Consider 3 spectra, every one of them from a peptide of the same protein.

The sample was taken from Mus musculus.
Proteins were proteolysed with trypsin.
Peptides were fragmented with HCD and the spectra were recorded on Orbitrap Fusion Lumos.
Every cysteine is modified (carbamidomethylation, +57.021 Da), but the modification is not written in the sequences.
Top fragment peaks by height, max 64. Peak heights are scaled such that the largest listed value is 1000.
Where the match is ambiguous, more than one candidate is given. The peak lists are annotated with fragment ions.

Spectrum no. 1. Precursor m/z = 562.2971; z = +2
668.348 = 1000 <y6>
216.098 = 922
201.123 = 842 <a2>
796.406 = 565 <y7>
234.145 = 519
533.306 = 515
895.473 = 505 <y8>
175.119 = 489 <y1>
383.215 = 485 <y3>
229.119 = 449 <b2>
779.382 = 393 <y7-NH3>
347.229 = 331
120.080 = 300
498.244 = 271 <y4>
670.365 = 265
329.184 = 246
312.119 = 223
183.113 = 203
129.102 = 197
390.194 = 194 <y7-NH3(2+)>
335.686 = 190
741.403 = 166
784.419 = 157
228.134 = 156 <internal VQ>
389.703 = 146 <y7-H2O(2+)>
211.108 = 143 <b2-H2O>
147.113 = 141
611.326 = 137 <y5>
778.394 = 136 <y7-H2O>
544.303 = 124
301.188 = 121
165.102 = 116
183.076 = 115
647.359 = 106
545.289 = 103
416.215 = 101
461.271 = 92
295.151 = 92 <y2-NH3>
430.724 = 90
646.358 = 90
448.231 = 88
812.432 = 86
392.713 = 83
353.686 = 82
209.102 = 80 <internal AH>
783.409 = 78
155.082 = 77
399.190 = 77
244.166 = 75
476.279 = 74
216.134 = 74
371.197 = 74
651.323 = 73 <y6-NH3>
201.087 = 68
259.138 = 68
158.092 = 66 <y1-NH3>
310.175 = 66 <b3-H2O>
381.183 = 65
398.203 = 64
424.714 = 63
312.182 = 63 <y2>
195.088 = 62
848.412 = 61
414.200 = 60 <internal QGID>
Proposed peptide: EVVQGIDAHR
How sure: near certain, 99%
Other candidates: nothing close

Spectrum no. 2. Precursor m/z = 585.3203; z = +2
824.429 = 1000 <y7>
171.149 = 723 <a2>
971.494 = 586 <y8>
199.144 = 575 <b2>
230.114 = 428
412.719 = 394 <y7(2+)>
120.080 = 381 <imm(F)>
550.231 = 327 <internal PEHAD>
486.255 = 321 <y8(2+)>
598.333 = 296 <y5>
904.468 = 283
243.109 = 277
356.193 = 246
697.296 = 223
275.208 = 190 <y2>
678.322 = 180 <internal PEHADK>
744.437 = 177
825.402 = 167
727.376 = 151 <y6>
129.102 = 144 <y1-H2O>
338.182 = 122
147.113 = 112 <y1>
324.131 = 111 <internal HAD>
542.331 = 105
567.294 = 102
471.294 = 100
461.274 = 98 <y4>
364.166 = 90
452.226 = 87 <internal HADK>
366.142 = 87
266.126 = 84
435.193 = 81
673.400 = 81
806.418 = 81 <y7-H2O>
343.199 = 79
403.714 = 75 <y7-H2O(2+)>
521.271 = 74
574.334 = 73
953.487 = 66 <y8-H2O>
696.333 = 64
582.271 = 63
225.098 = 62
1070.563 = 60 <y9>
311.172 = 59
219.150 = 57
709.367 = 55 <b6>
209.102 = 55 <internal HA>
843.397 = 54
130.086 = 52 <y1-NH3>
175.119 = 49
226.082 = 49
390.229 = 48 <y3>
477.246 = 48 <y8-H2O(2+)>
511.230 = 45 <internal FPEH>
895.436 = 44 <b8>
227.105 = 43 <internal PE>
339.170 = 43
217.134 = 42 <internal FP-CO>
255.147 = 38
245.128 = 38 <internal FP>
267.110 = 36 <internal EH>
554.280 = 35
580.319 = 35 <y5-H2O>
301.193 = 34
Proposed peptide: VVFPEHADKK
How sure: near certain, 99%
Other candidates: nothing close

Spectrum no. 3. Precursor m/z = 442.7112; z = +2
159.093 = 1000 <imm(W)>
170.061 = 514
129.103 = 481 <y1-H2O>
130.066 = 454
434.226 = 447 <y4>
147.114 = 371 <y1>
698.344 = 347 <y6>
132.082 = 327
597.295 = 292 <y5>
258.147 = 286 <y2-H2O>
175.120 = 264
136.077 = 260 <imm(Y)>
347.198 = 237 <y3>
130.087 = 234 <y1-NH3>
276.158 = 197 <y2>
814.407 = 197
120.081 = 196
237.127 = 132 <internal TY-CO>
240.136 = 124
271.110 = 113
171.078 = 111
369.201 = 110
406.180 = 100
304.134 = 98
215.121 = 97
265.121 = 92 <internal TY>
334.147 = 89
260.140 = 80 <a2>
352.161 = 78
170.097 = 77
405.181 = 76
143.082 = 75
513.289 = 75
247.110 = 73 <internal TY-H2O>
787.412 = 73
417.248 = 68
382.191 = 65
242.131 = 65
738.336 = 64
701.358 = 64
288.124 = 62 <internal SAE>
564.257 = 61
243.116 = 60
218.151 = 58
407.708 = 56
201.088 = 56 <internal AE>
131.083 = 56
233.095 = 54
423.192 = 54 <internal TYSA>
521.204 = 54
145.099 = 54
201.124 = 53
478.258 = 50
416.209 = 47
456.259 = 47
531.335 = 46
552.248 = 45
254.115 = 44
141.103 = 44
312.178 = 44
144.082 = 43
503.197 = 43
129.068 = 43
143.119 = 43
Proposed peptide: WTYSAEK
How sure: near certain, 99%
Other candidates: nothing close

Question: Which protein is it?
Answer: FGGY carbohydrate kinase domain-containing protein (Fggy, A2AJL3).

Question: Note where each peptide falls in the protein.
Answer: EVVQGIDAHR (69-78), WTYSAEK (195-201), VVFPEHADKK (517-526).

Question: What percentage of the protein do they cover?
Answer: 27 out of 552 residues (5%).